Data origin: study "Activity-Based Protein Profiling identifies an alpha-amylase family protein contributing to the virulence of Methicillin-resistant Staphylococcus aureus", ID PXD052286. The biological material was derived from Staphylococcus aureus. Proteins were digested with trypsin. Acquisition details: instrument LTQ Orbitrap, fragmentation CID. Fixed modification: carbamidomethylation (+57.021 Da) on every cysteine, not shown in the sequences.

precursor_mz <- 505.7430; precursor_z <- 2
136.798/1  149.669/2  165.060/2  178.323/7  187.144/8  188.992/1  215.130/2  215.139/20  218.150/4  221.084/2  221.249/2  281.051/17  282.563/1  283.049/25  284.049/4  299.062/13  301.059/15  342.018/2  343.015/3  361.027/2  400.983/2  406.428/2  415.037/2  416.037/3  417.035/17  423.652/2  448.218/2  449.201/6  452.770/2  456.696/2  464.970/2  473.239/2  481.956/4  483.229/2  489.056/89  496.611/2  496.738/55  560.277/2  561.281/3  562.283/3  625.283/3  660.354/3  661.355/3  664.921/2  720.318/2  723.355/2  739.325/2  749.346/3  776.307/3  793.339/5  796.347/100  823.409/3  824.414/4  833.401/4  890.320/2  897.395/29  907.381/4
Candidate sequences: {"ITGNDYEAK": "high, 98%"}
PTMs: none | Formula: C43H67N11O17 | Theoretical neutral mass: 1009.4716 Da | Intensity explained: 46% | Bond coverage: 5 of 8 | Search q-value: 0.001 | Termini: one end was not made by the enzyme | Order not shown by the fragments: D5-E7, A8-K9
Ion assignments: y2 at 218.150, y5 at 625.283, y6 at 739.325, y7 at 796.347, y8 at 897.395, y8++ at 449.201, b2 at 215.139, b7 at 793.339, b7-NH3 at 776.307, a2 at 187.144, precursor-H2O++ at 496.738